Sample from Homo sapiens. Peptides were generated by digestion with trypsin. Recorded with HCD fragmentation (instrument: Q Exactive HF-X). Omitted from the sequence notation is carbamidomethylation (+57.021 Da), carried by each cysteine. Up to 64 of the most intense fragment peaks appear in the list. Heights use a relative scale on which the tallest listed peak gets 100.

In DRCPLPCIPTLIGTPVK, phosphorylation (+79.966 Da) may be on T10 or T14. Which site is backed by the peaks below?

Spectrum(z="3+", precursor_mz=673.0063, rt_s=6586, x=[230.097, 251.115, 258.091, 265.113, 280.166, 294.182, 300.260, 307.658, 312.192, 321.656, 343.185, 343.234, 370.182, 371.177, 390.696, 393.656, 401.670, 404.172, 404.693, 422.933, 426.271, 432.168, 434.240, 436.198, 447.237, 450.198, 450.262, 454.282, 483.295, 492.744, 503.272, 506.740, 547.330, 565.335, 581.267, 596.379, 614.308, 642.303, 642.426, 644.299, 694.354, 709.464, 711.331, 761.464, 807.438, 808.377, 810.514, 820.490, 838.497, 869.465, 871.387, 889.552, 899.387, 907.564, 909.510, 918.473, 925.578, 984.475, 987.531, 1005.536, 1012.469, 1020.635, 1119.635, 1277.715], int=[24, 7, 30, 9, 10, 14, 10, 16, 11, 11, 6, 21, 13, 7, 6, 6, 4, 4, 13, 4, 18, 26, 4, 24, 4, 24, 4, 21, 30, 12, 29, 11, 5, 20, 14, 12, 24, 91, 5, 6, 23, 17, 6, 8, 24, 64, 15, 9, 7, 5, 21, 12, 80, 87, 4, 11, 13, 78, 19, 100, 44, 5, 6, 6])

Compatible with y5 at 581.267, y6 at 694.354 and y7 at 807.438: T14. Not compatible: T10. Position of the modification: T14. Written out: DRCPLPCIPTLIGT[Phospho]PVK.

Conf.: 0.99
Annotated peaks:
343.234,y3
581.267,y5
694.354,y6
807.438,y7
1005.536,y9
503.272,y9^2
432.168,b3
265.113,b4^2
642.303,b5
321.656,b5^2
370.182,b6^2
899.387,b7
450.198,b7^2
1012.469,b8
506.740,b8^2
426.271,y4-98
483.295,y5-98
596.379,y6-98
709.464,y7-98
810.514,y8-98
907.564,y9-98
987.531,y9-18
454.282,y9-98^2
404.172,a3
614.308,a5
871.387,a7
984.475,a8
230.097,internal CP-28
258.091,internal CP
294.182,internal IPT-18
312.192,internal IPT
371.177,internal CPL